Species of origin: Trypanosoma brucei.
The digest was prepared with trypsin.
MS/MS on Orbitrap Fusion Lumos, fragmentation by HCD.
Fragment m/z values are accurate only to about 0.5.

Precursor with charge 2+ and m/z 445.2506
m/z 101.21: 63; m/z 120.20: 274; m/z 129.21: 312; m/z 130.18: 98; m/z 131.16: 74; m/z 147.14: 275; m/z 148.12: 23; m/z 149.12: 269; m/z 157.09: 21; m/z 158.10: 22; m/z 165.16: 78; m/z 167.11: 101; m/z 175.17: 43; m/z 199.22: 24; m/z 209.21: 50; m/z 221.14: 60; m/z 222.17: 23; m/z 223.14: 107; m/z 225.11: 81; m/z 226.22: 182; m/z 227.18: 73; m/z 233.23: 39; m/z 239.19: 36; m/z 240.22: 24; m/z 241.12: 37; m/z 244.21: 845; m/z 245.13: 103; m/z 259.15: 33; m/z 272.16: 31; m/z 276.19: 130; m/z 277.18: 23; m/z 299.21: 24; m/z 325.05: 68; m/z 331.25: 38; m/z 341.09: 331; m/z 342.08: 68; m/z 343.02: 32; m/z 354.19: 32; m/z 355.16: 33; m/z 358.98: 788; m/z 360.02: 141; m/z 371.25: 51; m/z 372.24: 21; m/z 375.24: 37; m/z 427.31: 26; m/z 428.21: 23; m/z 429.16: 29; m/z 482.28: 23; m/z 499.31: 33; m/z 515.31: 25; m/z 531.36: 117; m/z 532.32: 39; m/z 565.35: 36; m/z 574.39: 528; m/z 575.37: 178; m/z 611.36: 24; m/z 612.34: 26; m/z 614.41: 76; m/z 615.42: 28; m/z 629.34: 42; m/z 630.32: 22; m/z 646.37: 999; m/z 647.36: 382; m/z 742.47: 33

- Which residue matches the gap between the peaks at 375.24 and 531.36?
  Here the gap is 156.12, a match for arginine (R) with its residue mass of 156.10.

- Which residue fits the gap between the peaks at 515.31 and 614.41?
  Peak-to-peak difference 99.10; matches valine (V), residue mass 99.07.

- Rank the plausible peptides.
  FQVRDPK
Est. probability: 99%
Other possibilities: none in contention

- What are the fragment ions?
  m/z 129.21: y1-18
m/z 147.14: y1
m/z 226.22: y2-18
m/z 244.21: y2
m/z 259.15: b2-17
m/z 276.19: b2
m/z 375.24: b3
m/z 515.31: y4
m/z 531.36: b4
m/z 532.32: b4 13C
m/z 614.41: y5
m/z 615.42: y5 13C
m/z 629.34: b5-17
m/z 630.32: b5-17 13C
m/z 646.37: b5
m/z 647.36: b5 13C
m/z 742.47: y6

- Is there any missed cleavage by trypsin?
  Uncut after R4; total 1.